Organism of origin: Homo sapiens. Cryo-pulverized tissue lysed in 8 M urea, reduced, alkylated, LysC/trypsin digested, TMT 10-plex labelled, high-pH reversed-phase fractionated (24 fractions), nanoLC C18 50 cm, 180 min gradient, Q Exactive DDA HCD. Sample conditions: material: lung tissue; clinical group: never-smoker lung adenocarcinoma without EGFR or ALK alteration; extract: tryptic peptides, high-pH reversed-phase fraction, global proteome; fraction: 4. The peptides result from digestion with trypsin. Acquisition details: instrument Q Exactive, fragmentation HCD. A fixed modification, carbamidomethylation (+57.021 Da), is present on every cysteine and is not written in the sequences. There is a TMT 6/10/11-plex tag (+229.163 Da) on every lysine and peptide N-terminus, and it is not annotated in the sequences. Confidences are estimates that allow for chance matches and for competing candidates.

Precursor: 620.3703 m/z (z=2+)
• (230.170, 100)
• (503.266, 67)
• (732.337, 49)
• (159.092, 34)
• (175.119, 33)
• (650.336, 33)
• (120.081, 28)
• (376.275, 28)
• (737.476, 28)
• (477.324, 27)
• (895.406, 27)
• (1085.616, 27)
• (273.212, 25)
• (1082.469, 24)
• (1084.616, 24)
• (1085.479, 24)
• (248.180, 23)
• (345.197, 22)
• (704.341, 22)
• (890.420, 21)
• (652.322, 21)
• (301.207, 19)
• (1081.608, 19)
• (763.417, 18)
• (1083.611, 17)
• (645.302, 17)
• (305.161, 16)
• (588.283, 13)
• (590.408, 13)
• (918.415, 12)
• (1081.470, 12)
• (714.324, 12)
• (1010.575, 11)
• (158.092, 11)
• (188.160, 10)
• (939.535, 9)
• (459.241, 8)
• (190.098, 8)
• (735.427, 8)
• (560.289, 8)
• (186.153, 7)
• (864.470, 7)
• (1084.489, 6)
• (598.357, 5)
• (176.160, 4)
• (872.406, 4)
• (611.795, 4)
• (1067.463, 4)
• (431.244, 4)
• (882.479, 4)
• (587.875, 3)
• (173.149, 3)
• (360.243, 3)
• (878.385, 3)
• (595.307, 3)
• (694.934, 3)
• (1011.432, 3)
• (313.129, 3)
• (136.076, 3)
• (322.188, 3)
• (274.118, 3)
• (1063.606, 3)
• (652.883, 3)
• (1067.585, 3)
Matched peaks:
y1 +K 376.28
y2 +T 477.32
y3 +I 590.41
y4 +F 737.48
y6 +SD 939.54
b1 +A 301.21
b3 +SD 503.27
b4 +F 650.34
b5 +I 763.42
b6 +T 864.47
a1 273.21
a2 360.24
a5 735.43
imm(F) 120.08
intact tag 230.17
Likeliest peptide: ASDFITK, 95%
Modified residues: only the fixed ones | Chemical formula: C51[13C]8H96N10[15N]2O16 | Monoisotopic mass: 1238.7276 Da | Precursor mass error: -1.3 ppm | Explained intensity: 41% | Protein's organism: Homo sapiens | Termini: one end was not made by the enzyme